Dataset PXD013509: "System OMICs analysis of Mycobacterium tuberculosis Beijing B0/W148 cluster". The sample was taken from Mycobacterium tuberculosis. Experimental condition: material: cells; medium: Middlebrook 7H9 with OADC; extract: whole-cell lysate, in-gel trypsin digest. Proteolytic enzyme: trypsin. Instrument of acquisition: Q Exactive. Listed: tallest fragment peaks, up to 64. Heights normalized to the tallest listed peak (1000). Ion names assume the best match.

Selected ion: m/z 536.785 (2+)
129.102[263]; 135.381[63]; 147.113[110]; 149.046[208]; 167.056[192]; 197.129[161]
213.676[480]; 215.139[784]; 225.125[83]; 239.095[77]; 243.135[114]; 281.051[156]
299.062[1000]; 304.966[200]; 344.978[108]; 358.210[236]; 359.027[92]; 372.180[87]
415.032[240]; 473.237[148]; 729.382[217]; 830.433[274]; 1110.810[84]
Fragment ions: y_1 at 147.113 | y_3 at 358.210 | y_7 at 729.382 | y_8 at 830.433 | b_2 at 243.135 | y_1-H2O at 129.102 | b_2-H2O at 225.125 | a_2 at 215.139
Peptide call: ELTGGKEPNK
Probability correct: 0.90
Chemical formula: C45H77N13O17 | Calculated monoisotopic mass: 1071.5560 Da | Explained intensity: 39% | Backbone bonds with an ion: 4 of 9 | Species: Mycobacterium tuberculosis | Measured neutral mass: 1071.555 Da